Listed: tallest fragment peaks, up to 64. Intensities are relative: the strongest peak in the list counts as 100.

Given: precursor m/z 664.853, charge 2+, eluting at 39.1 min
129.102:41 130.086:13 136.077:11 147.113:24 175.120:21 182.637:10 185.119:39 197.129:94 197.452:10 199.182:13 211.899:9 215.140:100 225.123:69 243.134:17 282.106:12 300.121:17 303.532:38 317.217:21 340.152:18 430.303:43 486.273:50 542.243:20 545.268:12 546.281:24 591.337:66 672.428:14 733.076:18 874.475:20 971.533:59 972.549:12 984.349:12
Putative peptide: ELDPSDLEIGLK
Estimated probability: 99%
Calculated monoisotopic mass: 1327.6871 Da
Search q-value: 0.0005
Taxon: Pyrococcus furiosus
Precursor neutral mass: 1327.691 Da
Residues the ladder does not order: E1-L2, L7-E8, G10-L11
Peak assignments:
129.10 → y1-H2O
130.09 → y1-NH3
147.11 → y1
215.14 → a2
225.12 → b2-H2O
243.13 → b2
317.22 → y3
340.15 → b3-H2O
430.30 → y4
486.27 → y9^2
542.24 → b5
672.43 → y6
874.48 → y8
971.53 → y9

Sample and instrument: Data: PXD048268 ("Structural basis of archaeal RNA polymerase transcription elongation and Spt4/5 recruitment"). The sample comes from Pyrococcus furiosus. Sample details: material: His-tag affinity eluate from cell lysate; genotype: His-tagged rpoD (RNA polymerase subunit D); treatment: pulldown bait: His-tagged RNA polymerase; time: 12 hours growth; medium: half-strength SME with yeast extract, peptone, pyruvate; setting: 95 °C, anaerobic. Digestion: trypsin. The experiment used Q Exactive HF as its mass spectrometer.